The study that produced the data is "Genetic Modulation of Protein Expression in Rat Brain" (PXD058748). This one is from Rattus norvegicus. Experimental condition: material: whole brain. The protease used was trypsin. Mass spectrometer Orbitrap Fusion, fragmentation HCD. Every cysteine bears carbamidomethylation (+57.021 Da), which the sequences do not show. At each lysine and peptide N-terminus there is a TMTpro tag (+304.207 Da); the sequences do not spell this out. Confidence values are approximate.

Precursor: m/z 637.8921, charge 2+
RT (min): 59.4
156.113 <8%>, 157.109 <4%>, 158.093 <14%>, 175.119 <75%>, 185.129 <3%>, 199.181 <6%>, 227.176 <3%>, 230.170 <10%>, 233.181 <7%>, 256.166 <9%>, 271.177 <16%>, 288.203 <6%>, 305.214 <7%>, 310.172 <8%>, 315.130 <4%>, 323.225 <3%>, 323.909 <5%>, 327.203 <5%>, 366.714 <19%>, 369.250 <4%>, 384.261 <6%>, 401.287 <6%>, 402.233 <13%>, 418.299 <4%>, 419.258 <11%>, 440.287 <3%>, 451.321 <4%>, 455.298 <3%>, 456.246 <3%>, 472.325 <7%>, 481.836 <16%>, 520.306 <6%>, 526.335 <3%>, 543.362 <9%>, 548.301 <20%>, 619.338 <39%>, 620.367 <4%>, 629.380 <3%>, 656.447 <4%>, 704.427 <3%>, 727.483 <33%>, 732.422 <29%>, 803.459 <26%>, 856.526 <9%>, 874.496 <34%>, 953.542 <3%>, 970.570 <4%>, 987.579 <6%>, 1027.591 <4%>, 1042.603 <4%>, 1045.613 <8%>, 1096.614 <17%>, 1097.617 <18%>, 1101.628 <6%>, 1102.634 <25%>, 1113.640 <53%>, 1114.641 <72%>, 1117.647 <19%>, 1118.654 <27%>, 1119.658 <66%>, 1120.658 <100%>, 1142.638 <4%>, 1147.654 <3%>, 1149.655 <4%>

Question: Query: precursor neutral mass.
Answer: Taking the proton mass 1.00728 off the m/z and then multiplying by 2 gives 1273.770 Da.

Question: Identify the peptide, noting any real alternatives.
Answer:
* NEALAALLR, secure, 99%

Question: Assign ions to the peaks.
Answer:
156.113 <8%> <n/a>, 157.109 <4%> <y1-H2O>, 158.093 <14%> <y1-NH3>, 175.119 <75%> <y1>, 185.129 <3%> <n/a>, 199.181 <6%> <n/a>, 227.176 <3%> <n/a>, 230.170 <10%> <n/a>, 233.181 <7%> <n/a>, 256.166 <9%> <int(ALA)>, 271.177 <16%> <y2-NH3>, 288.203 <6%> <y2>, 305.214 <7%> <cleaved tag>, 310.172 <8%> <n/a>, 315.130 <4%> <n/a>, 323.225 <3%> <n/a>, 323.909 <5%> <n/a>, 327.203 <5%> <int(ALAA)>, 366.714 <19%> <n/a>, 369.250 <4%> <int(LAAL)>, 384.261 <6%> <y3-NH3>, 401.287 <6%> <y3>, 402.233 <13%> <n/a>, 418.299 <4%> <n/a>, 419.258 <11%> <b1>, 440.287 <3%> <n/a>, 451.321 <4%> <n/a>, 455.298 <3%> <y4-NH3>, 456.246 <3%> <n/a>, 472.325 <7%> <y4>, 481.836 <16%> <n/a>, 520.306 <6%> <a2>, 526.335 <3%> <y5-NH3>, 543.362 <9%> <y5>, 548.301 <20%> <b2>, 619.338 <39%> <b3>, 620.367 <4%> <n/a>, 629.380 <3%> <p-NH3 2+>, 656.447 <4%> <y6>, 704.427 <3%> <a4>, 727.483 <33%> <y7>, 732.422 <29%> <b4>, 803.459 <26%> <b5>, 856.526 <9%> <y8>, 874.496 <34%> <b6>, 953.542 <3%> <n/a>, 970.570 <4%> <n/a>, 987.579 <6%> <b7>, 1027.591 <4%> <n/a>, 1042.603 <4%> <n/a>, 1045.613 <8%> <n/a>, 1096.614 <17%> <n/a>, 1097.617 <18%> <n/a>, 1101.628 <6%> <n/a>, 1102.634 <25%> <n/a>, 1113.640 <53%> <n/a>, 1114.641 <72%> <n/a>, 1117.647 <19%> <n/a>, 1118.654 <27%> <n/a>, 1119.658 <66%> <n/a>, 1120.658 <100%> <n/a>, 1142.638 <4%> <n/a>, 1147.654 <3%> <n/a>, 1149.655 <4%> <n/a>

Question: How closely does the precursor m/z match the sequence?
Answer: The calculated m/z comes out at 637.8912, for an error of +1.4 ppm.